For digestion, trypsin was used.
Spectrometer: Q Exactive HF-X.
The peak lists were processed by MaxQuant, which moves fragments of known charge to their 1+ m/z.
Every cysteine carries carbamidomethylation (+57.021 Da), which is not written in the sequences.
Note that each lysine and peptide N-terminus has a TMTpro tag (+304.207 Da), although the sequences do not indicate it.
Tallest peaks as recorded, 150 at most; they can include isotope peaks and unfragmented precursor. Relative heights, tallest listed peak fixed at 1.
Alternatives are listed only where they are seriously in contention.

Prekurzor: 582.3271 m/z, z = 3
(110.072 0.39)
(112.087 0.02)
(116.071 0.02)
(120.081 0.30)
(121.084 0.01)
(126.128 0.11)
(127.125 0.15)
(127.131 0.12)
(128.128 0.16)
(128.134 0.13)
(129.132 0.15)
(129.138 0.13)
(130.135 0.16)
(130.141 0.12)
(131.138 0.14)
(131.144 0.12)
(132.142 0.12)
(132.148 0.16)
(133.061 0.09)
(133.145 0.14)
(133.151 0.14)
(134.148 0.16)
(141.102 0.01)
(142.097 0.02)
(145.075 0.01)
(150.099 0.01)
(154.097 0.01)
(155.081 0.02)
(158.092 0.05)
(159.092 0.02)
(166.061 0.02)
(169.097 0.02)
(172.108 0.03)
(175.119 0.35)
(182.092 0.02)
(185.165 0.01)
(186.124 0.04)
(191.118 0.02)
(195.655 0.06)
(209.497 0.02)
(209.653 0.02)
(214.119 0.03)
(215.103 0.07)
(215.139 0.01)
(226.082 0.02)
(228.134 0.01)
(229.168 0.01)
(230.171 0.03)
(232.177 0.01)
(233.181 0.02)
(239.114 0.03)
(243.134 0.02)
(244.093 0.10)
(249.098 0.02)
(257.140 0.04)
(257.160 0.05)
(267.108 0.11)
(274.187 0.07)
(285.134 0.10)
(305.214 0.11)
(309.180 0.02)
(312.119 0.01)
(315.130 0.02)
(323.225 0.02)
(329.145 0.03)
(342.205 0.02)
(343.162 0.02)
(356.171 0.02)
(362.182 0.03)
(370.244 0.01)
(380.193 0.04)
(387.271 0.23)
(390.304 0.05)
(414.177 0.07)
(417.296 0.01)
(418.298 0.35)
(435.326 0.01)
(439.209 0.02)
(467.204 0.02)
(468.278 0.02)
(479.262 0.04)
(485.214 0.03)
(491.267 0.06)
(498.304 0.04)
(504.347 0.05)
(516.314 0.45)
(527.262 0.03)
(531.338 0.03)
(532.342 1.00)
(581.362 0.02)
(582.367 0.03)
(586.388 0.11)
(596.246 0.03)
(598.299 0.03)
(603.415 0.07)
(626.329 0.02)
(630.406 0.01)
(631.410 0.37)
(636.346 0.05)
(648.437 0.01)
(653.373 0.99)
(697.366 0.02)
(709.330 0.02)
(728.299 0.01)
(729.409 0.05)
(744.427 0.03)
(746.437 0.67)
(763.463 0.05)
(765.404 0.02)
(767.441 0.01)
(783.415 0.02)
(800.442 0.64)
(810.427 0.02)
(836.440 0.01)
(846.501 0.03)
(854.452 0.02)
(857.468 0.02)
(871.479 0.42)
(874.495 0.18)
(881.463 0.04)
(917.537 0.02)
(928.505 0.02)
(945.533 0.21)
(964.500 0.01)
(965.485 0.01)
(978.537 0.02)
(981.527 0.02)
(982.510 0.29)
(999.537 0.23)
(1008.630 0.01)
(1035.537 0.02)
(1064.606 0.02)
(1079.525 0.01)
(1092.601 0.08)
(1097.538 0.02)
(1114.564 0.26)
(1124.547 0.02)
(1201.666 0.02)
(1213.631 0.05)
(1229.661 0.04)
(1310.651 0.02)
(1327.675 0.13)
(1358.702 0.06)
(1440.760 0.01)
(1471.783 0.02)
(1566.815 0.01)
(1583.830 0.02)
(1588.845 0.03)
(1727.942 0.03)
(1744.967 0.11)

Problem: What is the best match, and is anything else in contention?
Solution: LNVDQAFHELVR [99%]

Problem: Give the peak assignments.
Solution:
110.072: imm H
112.087: imm R-NH3
120.081: imm F
121.084: imm F M+1
126.128: reporter
127.125: reporter
127.131: reporter
128.128: reporter
128.134: reporter
129.132: reporter
129.138: reporter
130.135: reporter
130.141: reporter
131.138: reporter
131.144: reporter
132.142: reporter
132.148: reporter
133.145: reporter
133.151: reporter
134.148: reporter
158.092: y1-NH3+
175.119: y1+
186.124: NV-CO internal
214.119: NV internal
215.103: VD internal
215.139: EL-CO internal
239.114: HE-CO internal
243.134: EL internal
244.093: DQ internal
249.098: HE-H2O internal
257.140: FH-CO internal
257.160: y2-NH3+
267.108: HE internal
274.187: y2+
285.134: FH internal
305.214: intact tag
315.130: DQA internal
329.145: NVD internal
342.205: ELV internal
343.162: VDQ internal
356.171: AFH internal
362.182: HEL-H2O internal
370.244: y3-NH3+
380.193: HEL internal
387.271: y3+
390.304: a1+
414.177: FHE internal
418.298: b1+
479.262: HELV internal
485.214: AFHE internal
491.267: y8-H2O++
498.304: y4-H2O+
504.347: a2+
516.314: y4+
527.262: FHEL internal
532.342: b2+
603.415: a3+
631.410: b3+
636.346: y5-NH3+
653.373: y5+
729.409: b4-NH3+
746.437: b4+
783.415: y6-NH3+
800.442: y6+
846.501: a5+
854.452: y7-NH3+
857.468: b5-NH3+
871.479: y7+
874.495: b5+
917.537: a6+
928.505: b6-NH3+
945.533: b6+
981.527: y8-H2O+
982.510: y8-NH3+
999.537: y8+
1064.606: a7+
1092.601: b7+
1097.538: y9-NH3+
1114.564: y9+
1201.666: a8+
1213.631: y10+
1229.661: b8+
1310.651: y11-NH3+
1327.675: y11+
1358.702: b9+
1471.783: b10+
1744.967: precursor+

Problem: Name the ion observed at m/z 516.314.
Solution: Assignment for m/z 516.314: y4+, i.e. the last 4 residues (ELVR), charge 1+.

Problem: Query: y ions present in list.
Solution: y1, y2, y3, y4, y5, y6, y7, y8, y9, y10 and y11.

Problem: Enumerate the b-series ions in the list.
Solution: b1, b2, b3, b4, b5, b6, b7, b8, b9 and b10.

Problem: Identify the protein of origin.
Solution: Ras-related protein R-Ras2 isoform X1 (RRAS2, A0A9F2W7V4), residues 137 to 148.